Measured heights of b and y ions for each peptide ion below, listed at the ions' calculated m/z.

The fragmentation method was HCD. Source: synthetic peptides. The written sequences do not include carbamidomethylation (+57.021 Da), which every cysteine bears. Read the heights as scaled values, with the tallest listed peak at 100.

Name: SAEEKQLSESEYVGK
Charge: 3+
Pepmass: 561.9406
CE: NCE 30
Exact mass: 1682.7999
- peak 147.113 I=37.9 y1
- peak 159.076 I=100.0 b2
- peak 204.134 I=52.8 y2
- peak 288.119 I=13.7 b3
- peak 303.203 I=25.2 y3
- peak 337.161 I=8.3 b6++
- peak 341.674 I=9.6 y6++
- peak 393.703 I=8.7 b7++
- peak 406.195 I=8.3 y7++
- peak 437.219 I=9.4 b8++
- peak 466.266 I=31.0 y4
- peak 570.283 I=12.2 y10++
- peak 595.309 I=27.1 y5
- peak 634.330 I=29.9 y11++
- peak 673.315 I=60.0 b6
- peak 682.341 I=85.3 y6
- peak 698.851 I=31.5 y12++
- peak 763.373 I=97.2 y13++
- peak 786.399 I=32.9 b7
- peak 811.383 I=47.6 y7
- peak 873.431 I=12.2 b8
- peak 898.415 I=52.0 y8
- peak 1011.499 I=22.9 y9

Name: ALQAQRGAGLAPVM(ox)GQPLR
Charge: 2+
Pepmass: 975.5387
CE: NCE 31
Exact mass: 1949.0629
- peak 175.119 I=93.2 y1
- peak 313.187 I=42.8 b3
- peak 384.224 I=21.5 b4
- peak 385.256 I=47.4 y3
- peak 570.336 I=28.2 y5
- peak 668.384 I=53.9 b6
- peak 717.371 I=11.9 y6
- peak 725.405 I=11.5 b7
- peak 783.930 I=9.5 y15++
- peak 796.442 I=16.2 b8
- peak 853.464 I=25.6 b9
- peak 913.492 I=44.8 y8
- peak 966.548 I=100.0 b10
- peak 984.530 I=28.5 y9
- peak 1037.585 I=95.8 b11
- peak 1154.635 I=18.8 y11
- peak 1225.672 I=10.7 y12
- peak 1233.706 I=19.6 b13
- peak 1282.694 I=33.3 y13
- peak 1565.822 I=23.2 b16
- peak 1566.853 I=20.0 y15

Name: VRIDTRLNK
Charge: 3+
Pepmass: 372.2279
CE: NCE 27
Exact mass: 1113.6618
- peak 147.113 I=11.2 y1
- peak 256.177 I=3.2 b2
- peak 316.198 I=100.0 y5++
- peak 371.222 I=8.6 b6++
- peak 427.764 I=2.2 b7++
- peak 484.288 I=77.1 b4
- peak 484.785 I=22.7 b8++

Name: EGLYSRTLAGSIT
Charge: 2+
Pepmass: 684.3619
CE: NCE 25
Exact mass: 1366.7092
- peak 120.066 I=25.6 y1
- peak 187.071 I=23.7 b2
- peak 233.150 I=70.8 y2
- peak 300.155 I=35.4 b3
- peak 320.182 I=7.8 y3
- peak 377.203 I=24.0 y4
- peak 404.203 I=0.7 b7++
- peak 448.240 I=20.6 y5
- peak 460.745 I=6.4 b8++
- peak 463.219 I=7.7 b4
- peak 496.264 I=13.7 b9++
- peak 524.775 I=20.8 b10++
- peak 534.788 I=3.3 y10++
- peak 561.324 I=4.2 y6
- peak 568.291 I=88.5 b11++
- peak 591.330 I=2.4 y11++
- peak 619.841 I=0.6 y12++
- peak 624.833 I=15.8 b12++
- peak 662.372 I=2.6 y7
- peak 706.352 I=6.5 b6
- peak 807.400 I=5.4 b7
- peak 818.473 I=7.9 y8
- peak 905.505 I=25.6 y9
- peak 920.484 I=36.5 b8
- peak 991.521 I=48.1 b9
- peak 1048.542 I=19.7 b10
- peak 1068.568 I=26.0 y10
- peak 1135.574 I=100.0 b11
- peak 1181.652 I=1.8 y11
- peak 1238.674 I=0.8 y12
- peak 1248.658 I=13.2 b12

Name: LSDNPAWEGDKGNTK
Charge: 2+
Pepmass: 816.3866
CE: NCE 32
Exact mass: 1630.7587
- peak 147.113 I=10.5 y1
- peak 201.123 I=24.5 b2
- peak 248.160 I=12.7 y2
- peak 316.150 I=13.0 b3
- peak 362.203 I=5.5 y3
- peak 419.225 I=22.5 y4
- peak 430.193 I=29.2 b4
- peak 517.749 I=10.1 y9++
- peak 527.246 I=9.1 b5
- peak 547.320 I=50.8 y5
- peak 553.267 I=12.7 y10++
- peak 598.283 I=16.4 b6
- peak 601.794 I=91.6 y11++
- peak 658.815 I=31.2 y12++
- peak 716.329 I=22.5 y13++
- peak 719.368 I=66.6 y7
- peak 759.845 I=30.4 y14++
- peak 784.362 I=17.2 b7
- peak 848.411 I=62.5 y8
- peak 913.405 I=6.5 b8
- peak 1034.490 I=80.7 y9
- peak 1085.453 I=6.6 b10
- peak 1105.527 I=36.1 y10
- peak 1202.580 I=100.0 y11
- peak 1316.623 I=6.9 y12
- peak 1384.613 I=7.4 b13
- peak 1431.650 I=4.7 y13

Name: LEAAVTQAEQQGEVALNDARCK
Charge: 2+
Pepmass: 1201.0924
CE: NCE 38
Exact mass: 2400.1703
- peak 243.134 I=67.8 b2
- peak 307.143 I=12.4 y2
- peak 314.171 I=94.7 b3
- peak 385.208 I=48.4 b4
- peak 463.245 I=9.0 y3
- peak 534.282 I=100.0 y4
- peak 649.309 I=11.8 y5
- peak 763.352 I=20.1 y6
- peak 876.436 I=25.7 y7
- peak 947.473 I=49.3 y8
- peak 1046.541 I=30.2 y9
- peak 1175.584 I=13.3 y10
- peak 1232.605 I=51.2 y11
- peak 1360.664 I=22.4 y12
- peak 1488.722 I=23.2 y13
- peak 1617.765 I=20.0 y14
- peak 1688.802 I=22.5 y15
- peak 1816.861 I=9.4 y16
- peak 1917.908 I=10.9 y17

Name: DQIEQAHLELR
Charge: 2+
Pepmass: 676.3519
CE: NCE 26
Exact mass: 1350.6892
- peak 175.119 I=14.3 y1
- peak 244.093 I=100.0 b2
- peak 288.203 I=34.7 y2
- peak 357.177 I=30.7 b3
- peak 417.246 I=20.5 y3
- peak 433.746 I=3.3 y7++
- peak 486.219 I=16.6 b4
- peak 498.267 I=25.3 y8++
- peak 530.330 I=27.5 y4
- peak 554.809 I=63.4 y9++
- peak 614.278 I=7.4 b5
- peak 618.838 I=28.5 y10++
- peak 667.389 I=57.7 y5
- peak 685.315 I=14.5 b6
- peak 738.426 I=49.5 y6
- peak 822.374 I=15.1 b7
- peak 866.484 I=60.2 y7
- peak 935.458 I=11.7 b8
- peak 995.527 I=93.6 y8
- peak 1064.501 I=28.8 b9
- peak 1108.611 I=43.8 y9
- peak 1177.585 I=11.4 b10

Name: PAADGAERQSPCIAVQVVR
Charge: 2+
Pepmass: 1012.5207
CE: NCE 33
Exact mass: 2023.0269
- peak 169.097 I=1.0 b2
- peak 175.119 I=10.3 y1
- peak 355.161 I=1.4 b4
- peak 483.220 I=0.8 b6
- peak 501.314 I=2.5 y4
- peak 612.262 I=2.7 b7
- peak 620.772 I=2.6 b12++
- peak 671.420 I=2.6 y6
- peak 677.314 I=3.1 b13++
- peak 706.893 I=10.3 y12++
- peak 712.833 I=4.3 b14++
- peak 762.367 I=2.7 b15++
- peak 768.363 I=3.9 b8
- peak 826.396 I=4.2 b16++
- peak 835.444 I=100.0 y15++
- peak 875.931 I=1.2 b17++
- peak 892.957 I=1.0 y16++
- peak 896.422 I=1.5 b9
- peak 983.454 I=4.7 b10
- peak 1041.587 I=9.2 y9
- peak 1128.619 I=4.5 y10
- peak 1256.678 I=5.1 y11
- peak 1523.727 I=1.6 b15

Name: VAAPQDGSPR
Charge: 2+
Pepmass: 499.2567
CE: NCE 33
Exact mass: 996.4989
- peak 171.113 I=35.2 b2
- peak 175.119 I=1.0 y1
- peak 242.150 I=8.4 b3
- peak 272.172 I=2.6 y2
- peak 330.159 I=2.9 y6++
- peak 359.204 I=1.2 y3
- peak 378.685 I=100.0 y7++
- peak 414.204 I=15.4 y8++
- peak 416.225 I=15.5 y4
- peak 531.252 I=35.1 y5
- peak 659.311 I=18.9 y6
- peak 756.363 I=44.0 y7
- peak 827.401 I=11.6 y8
- peak 898.438 I=6.3 y9

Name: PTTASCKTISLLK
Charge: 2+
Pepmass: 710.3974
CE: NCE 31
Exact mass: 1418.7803
- peak 147.113 I=100.0 y1
- peak 199.108 I=31.8 b2
- peak 260.197 I=47.8 y2
- peak 300.155 I=21.7 b3
- peak 371.193 I=23.8 b4
- peak 460.313 I=33.9 y4
- peak 611.347 I=61.1 y11++
- peak 661.871 I=52.5 y12++
- peak 1047.514 I=22.5 b10
- peak 1120.639 I=24.0 y10
- peak 1221.687 I=41.8 y11
- peak 1322.735 I=31.5 y12